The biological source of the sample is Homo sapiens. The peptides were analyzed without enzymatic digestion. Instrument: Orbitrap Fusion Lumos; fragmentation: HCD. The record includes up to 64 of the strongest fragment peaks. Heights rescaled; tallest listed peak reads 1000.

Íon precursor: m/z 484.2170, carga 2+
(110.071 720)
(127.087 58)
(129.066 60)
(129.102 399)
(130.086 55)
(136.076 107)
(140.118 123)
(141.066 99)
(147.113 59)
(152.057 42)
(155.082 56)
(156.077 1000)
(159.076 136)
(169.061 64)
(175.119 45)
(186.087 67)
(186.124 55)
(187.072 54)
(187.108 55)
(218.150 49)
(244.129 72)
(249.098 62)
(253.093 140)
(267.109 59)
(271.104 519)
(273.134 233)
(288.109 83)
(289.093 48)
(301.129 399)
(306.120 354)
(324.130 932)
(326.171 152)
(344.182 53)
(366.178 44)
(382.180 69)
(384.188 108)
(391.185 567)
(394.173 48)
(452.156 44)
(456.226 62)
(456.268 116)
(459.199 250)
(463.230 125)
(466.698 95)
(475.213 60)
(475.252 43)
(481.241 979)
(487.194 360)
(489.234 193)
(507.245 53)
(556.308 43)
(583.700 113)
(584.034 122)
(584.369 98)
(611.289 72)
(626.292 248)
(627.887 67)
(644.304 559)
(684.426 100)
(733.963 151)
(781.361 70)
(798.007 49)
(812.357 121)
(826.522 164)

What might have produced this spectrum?
GEHYPLDH (prob. 99%)

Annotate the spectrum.
| m/z | ion |
|---|---|
| 156.077 | y1 +H |
| 271.104 | y2 +D |
| 384.188 | y3 +L |
| 481.241 | y4 +P |
| 644.304 | y5 +Y |
| 781.361 | y6 +H |
| 391.185 | y6²⁺ |
| 187.072 | b2 +GE |
| 324.130 | b3 +H |
| 487.194 | b4 +Y |
| 812.357 | b7 +PLD |
| 253.093 | y2-H2O |
| 366.178 | y3-H2O |
| 463.230 | y4-H2O |
| 626.292 | y5-H2O |
| 382.180 | y6-H2O²⁺ |
| 169.061 | b2-H2O |
| 306.120 | b3-H2O |
| 159.076 | a2 |
| 459.199 | a4 |
| 475.213 | parent-H2O²⁺ |
| 249.098 | internal EH-H2O |
| 267.109 | internal EH |
| 273.134 | internal HY-CO |
| 301.129 | internal HY |
| 326.171 | internal PLD |
| 489.234 | internal YPLD |
| 110.071 | Imm-H |
| 136.076 | Imm-Y |

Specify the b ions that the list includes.
b2, b3, b4 and b7.

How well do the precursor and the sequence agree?
Error in ppm: -0.1 (calculated m/z 484.2170).